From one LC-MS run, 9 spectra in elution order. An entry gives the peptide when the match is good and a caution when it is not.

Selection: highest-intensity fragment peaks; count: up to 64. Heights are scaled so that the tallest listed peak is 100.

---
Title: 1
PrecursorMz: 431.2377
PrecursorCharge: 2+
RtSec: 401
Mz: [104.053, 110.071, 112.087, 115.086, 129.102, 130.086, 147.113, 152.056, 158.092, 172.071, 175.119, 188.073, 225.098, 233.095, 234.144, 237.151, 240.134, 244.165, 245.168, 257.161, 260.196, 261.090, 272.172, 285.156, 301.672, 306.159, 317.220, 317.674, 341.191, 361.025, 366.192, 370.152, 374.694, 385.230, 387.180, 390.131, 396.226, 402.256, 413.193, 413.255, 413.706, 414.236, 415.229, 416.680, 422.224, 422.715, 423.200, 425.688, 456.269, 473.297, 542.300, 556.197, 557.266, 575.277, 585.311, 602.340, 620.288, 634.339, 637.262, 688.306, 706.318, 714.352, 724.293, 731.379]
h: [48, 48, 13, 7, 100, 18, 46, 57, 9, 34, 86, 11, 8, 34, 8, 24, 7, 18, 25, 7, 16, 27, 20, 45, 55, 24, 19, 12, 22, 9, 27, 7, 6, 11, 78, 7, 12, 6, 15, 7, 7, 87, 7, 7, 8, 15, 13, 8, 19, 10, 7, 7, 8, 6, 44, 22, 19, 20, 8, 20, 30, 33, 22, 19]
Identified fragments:
y1	147.113
y2	234.144
y6	620.288
y7(2+)	374.694
y1-H2O	129.102
y1-NH3	130.086
b6-NH3(2+)	306.159
p-H2O(2+)	422.224
Best match: LKADAESK 0.90
Likely co-fragmented peptide: MEEAARR/2 at m/z 431.71, with y1 175.119, b2 261.090, b3 390.131, y3 402.256, y4 473.297, y5 602.340, b6 688.306, y6 731.379

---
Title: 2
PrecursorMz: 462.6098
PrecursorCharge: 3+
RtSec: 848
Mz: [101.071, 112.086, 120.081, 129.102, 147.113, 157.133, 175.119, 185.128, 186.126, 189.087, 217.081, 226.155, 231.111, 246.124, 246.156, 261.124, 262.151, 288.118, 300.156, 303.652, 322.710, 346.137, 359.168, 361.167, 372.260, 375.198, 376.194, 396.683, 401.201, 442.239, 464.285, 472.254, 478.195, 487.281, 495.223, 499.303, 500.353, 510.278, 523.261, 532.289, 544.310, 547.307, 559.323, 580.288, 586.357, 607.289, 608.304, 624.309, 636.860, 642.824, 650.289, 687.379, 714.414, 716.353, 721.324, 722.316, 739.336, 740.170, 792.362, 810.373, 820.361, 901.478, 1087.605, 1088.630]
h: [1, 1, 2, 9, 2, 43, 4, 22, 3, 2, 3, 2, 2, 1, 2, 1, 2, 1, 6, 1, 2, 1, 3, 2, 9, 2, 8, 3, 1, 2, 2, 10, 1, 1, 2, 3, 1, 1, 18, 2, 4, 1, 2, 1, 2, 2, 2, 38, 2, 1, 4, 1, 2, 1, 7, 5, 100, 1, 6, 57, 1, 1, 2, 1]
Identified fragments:
y1	147.113
y3	372.260
y4	487.281
y5	586.357
y6	714.414
y9	1087.605
y9(2+)	544.310
y11(2+)	636.860
b5	559.323
y1-H2O	129.102
b10-H2O(2+)	547.307
imm. Q	101.071
Best match: IGKPYIQVDPKK 0.90
Likely co-fragmented peptide: LADTFNSR/2 at m/z 462.23, with y1 175.119, b2 185.128, y2 262.151, b3 300.156, y3 376.194, b4 401.201, y4 523.261, y5 624.309, y6 739.336, y7 810.373

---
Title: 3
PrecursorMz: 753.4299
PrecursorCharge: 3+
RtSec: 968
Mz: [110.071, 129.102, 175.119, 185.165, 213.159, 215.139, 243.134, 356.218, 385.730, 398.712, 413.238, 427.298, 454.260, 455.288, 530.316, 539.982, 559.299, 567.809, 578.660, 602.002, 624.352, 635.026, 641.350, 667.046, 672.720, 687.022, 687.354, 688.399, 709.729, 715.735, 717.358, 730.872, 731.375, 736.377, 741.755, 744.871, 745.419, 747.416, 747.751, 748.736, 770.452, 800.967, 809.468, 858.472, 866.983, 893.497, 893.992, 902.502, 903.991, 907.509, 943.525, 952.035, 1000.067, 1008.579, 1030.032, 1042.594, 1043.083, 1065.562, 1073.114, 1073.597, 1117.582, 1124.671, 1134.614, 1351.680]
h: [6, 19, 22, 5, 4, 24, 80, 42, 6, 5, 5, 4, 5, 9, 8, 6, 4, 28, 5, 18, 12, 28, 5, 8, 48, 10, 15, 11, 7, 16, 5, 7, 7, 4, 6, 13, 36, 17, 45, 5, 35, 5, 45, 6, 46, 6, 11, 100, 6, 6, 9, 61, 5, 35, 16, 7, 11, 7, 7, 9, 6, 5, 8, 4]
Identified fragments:
y1	175.119
y5	530.316
y7(2+)	398.712
y10	1134.614
y10(2+)	567.809
y11(2+)	624.352
y12(2+)	688.399
y13(2+)	745.419
y14(2+)	809.468
y15(2+)	866.983
y16(2+)	902.502
y17(2+)	952.035
y17(3+)	635.026
y18(2+)	1008.579
y18(3+)	672.720
y19(3+)	715.735
b2	243.134
b3	356.218
b4	455.288
b6	641.350
b10	1124.671
y10-NH3	1117.582
y10-NH3(2+)	559.299
y15-NH3(2+)	858.472
y16-H2O(2+)	893.497
y16-NH3(2+)	893.992
y17-NH3(2+)	943.525
y18-NH3(2+)	1000.067
a2	215.139
p-NH3(3+)	747.751
internal IV-CO	185.165
internal IV	213.159
internal EIVA	413.238
imm. H	110.071
Best match: LEIVADKNKIPLQHEAAGRR 0.99

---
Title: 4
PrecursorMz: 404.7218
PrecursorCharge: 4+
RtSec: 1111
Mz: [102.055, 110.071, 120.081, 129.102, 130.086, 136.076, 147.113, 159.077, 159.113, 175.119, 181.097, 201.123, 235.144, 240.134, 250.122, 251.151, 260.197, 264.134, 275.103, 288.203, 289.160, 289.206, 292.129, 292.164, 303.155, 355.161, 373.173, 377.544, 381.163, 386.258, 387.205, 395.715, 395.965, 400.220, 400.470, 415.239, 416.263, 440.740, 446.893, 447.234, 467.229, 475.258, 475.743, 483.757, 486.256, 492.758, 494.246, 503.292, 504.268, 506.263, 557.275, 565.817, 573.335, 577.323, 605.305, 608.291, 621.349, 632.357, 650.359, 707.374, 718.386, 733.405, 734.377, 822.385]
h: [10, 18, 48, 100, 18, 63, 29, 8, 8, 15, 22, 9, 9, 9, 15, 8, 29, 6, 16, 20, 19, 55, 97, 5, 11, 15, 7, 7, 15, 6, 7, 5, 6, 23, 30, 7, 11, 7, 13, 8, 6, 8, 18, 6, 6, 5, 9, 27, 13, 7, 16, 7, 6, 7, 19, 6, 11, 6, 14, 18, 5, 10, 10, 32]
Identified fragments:
y1	147.113
y2	260.197
y4	504.268
y5	632.357
y6	733.405
y7(2+)	440.740
y9(2+)	565.817
y9(3+)	377.544
y10(3+)	415.239
b3	373.173
b4	486.256
b8(2+)	492.758
y1-H2O	129.102
y1-NH3	130.086
b2-H2O	240.134
b3-H2O	355.161
b5-H2O	605.305
b5-H2O(2+)	303.155
b6-H2O	718.386
b8-H2O(2+)	483.757
a1	102.055
p-H2O(4+)	400.220
p-NH3(4+)	400.470
internal FTKE	506.263
imm. H	110.071
imm. F	120.081
Best match: EKDIHLFTKEDLK 0.99

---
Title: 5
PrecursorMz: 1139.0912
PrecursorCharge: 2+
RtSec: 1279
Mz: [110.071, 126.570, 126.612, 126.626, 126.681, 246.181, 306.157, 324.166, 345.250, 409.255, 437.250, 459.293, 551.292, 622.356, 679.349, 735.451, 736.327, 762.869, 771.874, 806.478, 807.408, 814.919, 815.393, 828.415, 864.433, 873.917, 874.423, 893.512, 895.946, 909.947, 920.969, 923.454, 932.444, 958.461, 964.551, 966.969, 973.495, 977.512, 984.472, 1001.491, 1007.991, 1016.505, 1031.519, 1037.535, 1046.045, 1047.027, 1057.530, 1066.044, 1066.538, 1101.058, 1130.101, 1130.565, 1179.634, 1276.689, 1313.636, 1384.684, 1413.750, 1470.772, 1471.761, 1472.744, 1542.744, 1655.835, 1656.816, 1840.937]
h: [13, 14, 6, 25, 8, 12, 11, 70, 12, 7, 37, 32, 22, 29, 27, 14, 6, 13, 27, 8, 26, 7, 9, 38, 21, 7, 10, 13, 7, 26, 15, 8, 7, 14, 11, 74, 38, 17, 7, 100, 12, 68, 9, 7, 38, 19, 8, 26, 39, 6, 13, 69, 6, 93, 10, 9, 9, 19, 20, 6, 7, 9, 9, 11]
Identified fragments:
y2	246.181
y3	345.250
y4	459.293
y5	622.356
y7	806.478
y8	893.512
y9	964.551
y11	1179.634
y12	1276.689
y13	1413.750
y14	1470.772
y17	1840.937
y17(2+)	920.969
y18(2+)	977.512
y19(2+)	1046.045
b3	324.166
b4	437.250
b5	551.292
b6	679.349
b7	807.408
b8	864.433
b9	1001.491
b12	1313.636
b13	1384.684
b15	1542.744
b15(2+)	771.874
b16	1655.835
b16(2+)	828.415
b17(2+)	909.947
b18(2+)	966.969
b19(2+)	1016.505
b20(2+)	1066.044
y19-NH3(2+)	1037.535
b3-H2O	306.157
b9-NH3	984.472
b15-H2O(2+)	762.869
b18-NH3(2+)	958.461
b19-NH3(2+)	1007.991
b20-NH3(2+)	1057.530
a4	409.255
a9	973.495
imm. H	110.071
b20(2+)+i	1066.538
Best match: SVHINQQGHPSQASALYNVVK 0.99

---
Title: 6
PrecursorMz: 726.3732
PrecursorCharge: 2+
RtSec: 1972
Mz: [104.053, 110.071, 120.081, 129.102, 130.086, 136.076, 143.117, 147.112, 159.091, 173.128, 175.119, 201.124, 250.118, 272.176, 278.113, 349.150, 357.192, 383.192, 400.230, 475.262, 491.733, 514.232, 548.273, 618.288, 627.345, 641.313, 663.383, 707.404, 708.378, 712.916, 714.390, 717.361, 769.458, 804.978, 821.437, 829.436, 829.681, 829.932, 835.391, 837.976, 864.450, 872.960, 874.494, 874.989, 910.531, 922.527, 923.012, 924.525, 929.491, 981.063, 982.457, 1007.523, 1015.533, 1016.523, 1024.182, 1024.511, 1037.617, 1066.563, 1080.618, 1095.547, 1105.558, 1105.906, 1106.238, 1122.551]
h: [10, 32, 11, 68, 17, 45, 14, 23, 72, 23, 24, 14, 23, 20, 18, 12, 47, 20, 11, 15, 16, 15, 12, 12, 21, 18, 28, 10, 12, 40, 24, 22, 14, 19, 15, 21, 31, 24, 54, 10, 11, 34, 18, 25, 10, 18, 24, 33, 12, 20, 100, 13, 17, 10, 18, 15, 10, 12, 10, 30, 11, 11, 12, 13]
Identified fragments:
y1	175.119
y4	475.262
y8	835.391
y9	982.457
y9(2+)	491.733
y10	1095.547
y10(2+)	548.273
y11(2+)	641.313
b3	357.192
b10	1105.558
a2	143.117
p-H2O(2+)	717.361
imm. F	120.081
imm. W	159.091
Best match: GIWIFGTSDKGDR 0.90

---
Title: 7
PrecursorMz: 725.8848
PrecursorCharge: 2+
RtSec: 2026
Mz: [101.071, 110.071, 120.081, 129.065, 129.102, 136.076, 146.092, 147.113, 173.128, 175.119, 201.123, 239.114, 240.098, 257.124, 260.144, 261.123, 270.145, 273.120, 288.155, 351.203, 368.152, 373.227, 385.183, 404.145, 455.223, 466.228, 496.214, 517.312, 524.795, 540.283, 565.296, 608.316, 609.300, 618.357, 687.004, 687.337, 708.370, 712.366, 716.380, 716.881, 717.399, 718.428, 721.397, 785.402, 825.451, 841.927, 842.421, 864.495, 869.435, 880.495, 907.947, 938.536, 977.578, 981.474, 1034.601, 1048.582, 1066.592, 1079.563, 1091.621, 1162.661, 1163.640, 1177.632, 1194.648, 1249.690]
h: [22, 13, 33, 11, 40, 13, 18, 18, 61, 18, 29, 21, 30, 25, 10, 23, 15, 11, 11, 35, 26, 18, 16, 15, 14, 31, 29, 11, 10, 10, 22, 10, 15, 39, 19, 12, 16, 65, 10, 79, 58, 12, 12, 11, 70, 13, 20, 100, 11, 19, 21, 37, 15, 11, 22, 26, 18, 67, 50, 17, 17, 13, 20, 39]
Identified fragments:
y1	147.113
y3	351.203
y4	466.228
y5	565.296
y6	712.366
y7	825.451
y8	938.536
y9	1066.592
y10	1194.648
b2	257.124
b3	385.183
y1-H2O	129.102
y9-H2O	1048.582
y9-H2O(2+)	524.795
y10-NH3	1177.632
b2-H2O	239.114
b2-NH3	240.098
b3-NH3	368.152
b4-NH3	496.214
b5-H2O	608.316
b5-NH3	609.300
b6-H2O	721.397
a1	101.071
p-H2O(2+)	716.881
imm. F	120.081
Best match: QQQQIIFVDGFK 0.90
Likely co-fragmented peptide: SISAGGIFVTSAIAR/2 at m/z 725.40, with y1 175.119, b2 201.123, b3 288.155, y5 517.312, y6 618.357, y8 864.495, y9 977.578, y10 1034.601, y11 1091.621, y12 1162.661, y13 1249.690

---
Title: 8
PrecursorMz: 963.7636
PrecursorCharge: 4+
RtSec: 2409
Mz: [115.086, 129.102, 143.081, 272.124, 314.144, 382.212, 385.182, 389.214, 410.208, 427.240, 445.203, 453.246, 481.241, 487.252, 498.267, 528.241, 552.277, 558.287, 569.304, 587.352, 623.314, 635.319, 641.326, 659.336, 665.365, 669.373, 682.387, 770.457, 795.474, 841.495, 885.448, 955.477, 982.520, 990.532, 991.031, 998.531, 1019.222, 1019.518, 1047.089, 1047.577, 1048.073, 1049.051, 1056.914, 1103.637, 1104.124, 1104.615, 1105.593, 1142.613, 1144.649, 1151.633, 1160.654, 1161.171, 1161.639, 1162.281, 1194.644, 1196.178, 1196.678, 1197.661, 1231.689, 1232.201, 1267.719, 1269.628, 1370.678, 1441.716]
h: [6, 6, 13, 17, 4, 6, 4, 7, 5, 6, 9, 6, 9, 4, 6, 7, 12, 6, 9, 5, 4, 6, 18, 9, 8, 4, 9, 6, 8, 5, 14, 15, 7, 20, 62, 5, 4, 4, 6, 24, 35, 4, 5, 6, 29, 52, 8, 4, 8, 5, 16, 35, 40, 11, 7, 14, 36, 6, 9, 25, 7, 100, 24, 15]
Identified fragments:
y6	770.457
y7	841.495
y10	1144.649
y20(2+)	1151.633
b2	143.081
b3	272.124
y1-H2O	129.102
b5-H2O	410.208
a2	115.086
Best match: AAEVGQELSASHELKPIAQETQKYVGFVAPNLWIK 0.60 or something else 0.40
Likely co-fragmented peptide: LGANAAAILIPIGAEDQLRGQIDVVNQK/3 at m/z 963.21, with y3 389.214, b6 498.267, b7 569.304, y5 587.352, b8 682.387, b9 795.474

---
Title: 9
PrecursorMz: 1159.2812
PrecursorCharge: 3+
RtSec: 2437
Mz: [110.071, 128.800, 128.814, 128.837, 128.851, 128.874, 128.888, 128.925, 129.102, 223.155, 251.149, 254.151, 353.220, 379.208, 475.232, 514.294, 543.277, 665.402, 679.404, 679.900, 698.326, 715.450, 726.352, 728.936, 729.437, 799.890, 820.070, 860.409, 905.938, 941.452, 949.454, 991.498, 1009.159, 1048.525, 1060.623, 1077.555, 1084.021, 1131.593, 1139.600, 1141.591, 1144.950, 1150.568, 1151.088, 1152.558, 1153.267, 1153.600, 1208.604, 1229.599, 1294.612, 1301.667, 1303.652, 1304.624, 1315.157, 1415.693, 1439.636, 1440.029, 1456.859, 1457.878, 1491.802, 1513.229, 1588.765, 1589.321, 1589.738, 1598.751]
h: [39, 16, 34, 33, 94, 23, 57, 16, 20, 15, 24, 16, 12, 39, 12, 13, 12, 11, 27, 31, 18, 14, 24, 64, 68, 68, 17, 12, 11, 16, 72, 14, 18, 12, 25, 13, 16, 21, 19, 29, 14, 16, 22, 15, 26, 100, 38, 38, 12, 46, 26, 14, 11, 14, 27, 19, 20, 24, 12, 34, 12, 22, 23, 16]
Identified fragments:
y4(2+)	254.151
y10	1060.623
b20(2+)	1151.088
b21(2+)	1208.604
y23-NH3(2+)	1303.652
b6-NH3	665.402
b19-H2O(2+)	1077.555
p-H2O(3+)	1153.267
p-NH3(3+)	1153.600
Best match: RVALLENGVLEEYTIEREGEDNIVGGIFKGR 0.60 or something else 0.40

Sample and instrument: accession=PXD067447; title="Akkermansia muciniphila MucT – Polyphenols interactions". Species sampled: Akkermansia muciniphila ATCC BAA-835. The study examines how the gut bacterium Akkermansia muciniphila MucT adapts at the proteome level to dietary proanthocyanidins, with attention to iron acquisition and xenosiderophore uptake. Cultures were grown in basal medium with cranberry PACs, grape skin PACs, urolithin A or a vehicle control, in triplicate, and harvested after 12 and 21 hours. Experimental condition: strain: MucT (ATCC BAA-835); material: cells; medium: basal medium; treatment: vehicle control; time: 21 h. Proteins were cut into peptides with trypsin. Measured on Orbitrap Exploris 480 (HCD).